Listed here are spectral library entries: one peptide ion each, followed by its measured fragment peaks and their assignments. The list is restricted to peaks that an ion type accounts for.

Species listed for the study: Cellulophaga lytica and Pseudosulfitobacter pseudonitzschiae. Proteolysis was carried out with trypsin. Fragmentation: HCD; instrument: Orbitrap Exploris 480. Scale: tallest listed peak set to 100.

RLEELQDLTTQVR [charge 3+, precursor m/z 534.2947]
#1 pk 604.342 100 [y5]
#2 pk 528.278 80 [b4]
#3 pk 884.449 72 [b7]
#4 pk 641.362 59 [b5]
#5 pk 503.293 50 [y4]
#6 pk 832.454 46 [y7]
#7 pk 717.427 19 [y6]
#8 pk 101.071 16 [imm Q]
#9 pk 769.417 14 [b6]
#10 pk 399.234 14 [b3]
#11 pk 402.242 13 [y3]
#12 pk 613.365 11 [a5]
#13 pk 430.233 11 [TTQV internal]
#14 pk 867.422 10 [b7-NH3]
#15 pk 331.161 10 [TTQ internal]
#16 pk 329.182 9 [TQV internal]
#17 pk 385.216 9 [b6^2+]
Certainty: very strong

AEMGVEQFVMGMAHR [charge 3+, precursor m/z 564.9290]
#1 pk 702.318 100 [y6]
#2 pk 173.092 75 [a2]
#3 pk 571.278 72 [y5]
#4 pk 201.087 62 [b2]
#5 pk 801.386 59 [y7]
#6 pk 948.456 48 [y8]
#7 pk 104.053 30 [imm M]
#8 pk 102.055 28 [imm E]
#9 pk 120.081 24 [imm F]
#10 pk 1076.517 19 [y9]
#11 pk 383.216 18 [y3]
#12 pk 175.119 17 [y1]
#13 pk 681.326 17 [y12^2+]
#14 pk 189.069 14 [MG internal]
#15 pk 1205.556 14 [y10]
#16 pk 258.109 13 [EQ internal]
#17 pk 129.102 13 [GV-CO internal]
#18 pk 747.350 11 [y13^2+ isotope]
#19 pk 417.179 10 [EMGV internal]
#20 pk 530.252 10 [y9-NH3^2+]
#21 pk 288.139 10 [MGV internal]
#22 pk 514.258 9 [y4]
#23 pk 746.850 9 [y13^2+]
#24 pk 312.178 9 [y2]
#25 pk 286.140 9 [y5^2+]
#26 pk 240.098 9 [EQ-H2O internal]
#27 pk 594.280 9 [y10-H2O^2+]
#28 pk 603.781 9 [y10^2+ isotope]
#29 pk 603.282 8 [y10^2+]
#30 pk 157.097 8 [GV internal]
#31 pk 405.178 7 [EQF internal]
#32 pk 351.661 7 [y6^2+]
#33 pk 538.760 6 [y9^2+]
#34 pk 357.180 6 [VEQ internal]
#35 pk 745.323 5 [b7]
#36 pk 414.198 5 [GVEQ internal]
#37 pk 1059.493 5 [y9-NH3]
#38 pk 488.219 4 [b5]
#39 pk 685.293 4 [y6-NH3]
#40 pk 892.382 4 [b8]
#41 pk 652.820 4 [y11^2+]
#42 pk 101.071 4 [imm Q]
#43 pk 504.243 3 [VEQF internal]
#44 pk 1187.540 3 [y10-H2O]
#45 pk 460.223 3 [a5]
#46 pk 295.152 3 [y2-NH3]
Certainty: very strong

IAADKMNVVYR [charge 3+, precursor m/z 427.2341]
#1 pk 136.076 100 [imm Y]
#2 pk 650.353 95 [y5]
#3 pk 781.403 19 [y6]
#4 pk 583.802 19 [y10^2+]
#5 pk 325.680 18 [y5^2+]
#6 pk 548.284 11 [y9^2+]
#7 pk 512.766 8 [y8^2+]
#8 pk 455.251 7 [y7^2+]
#9 pk 504.247 7 [y8-NH3^2+]
#10 pk 157.133 6 [a2]
#11 pk 437.253 5 [y3]
#12 pk 185.129 4 [b2]
#13 pk 175.120 3 [y1]
#14 pk 1024.534 3 [y8]
#15 pk 338.184 3 [y2]
#16 pk 536.319 3 [y4]
#17 pk 313.186 3 [NVV internal]
#18 pk 476.251 2 [NVVY internal]
#19 pk 909.498 2 [y7]
#20 pk 575.295 2 [y10-NH3^2+]
Certainty: very strong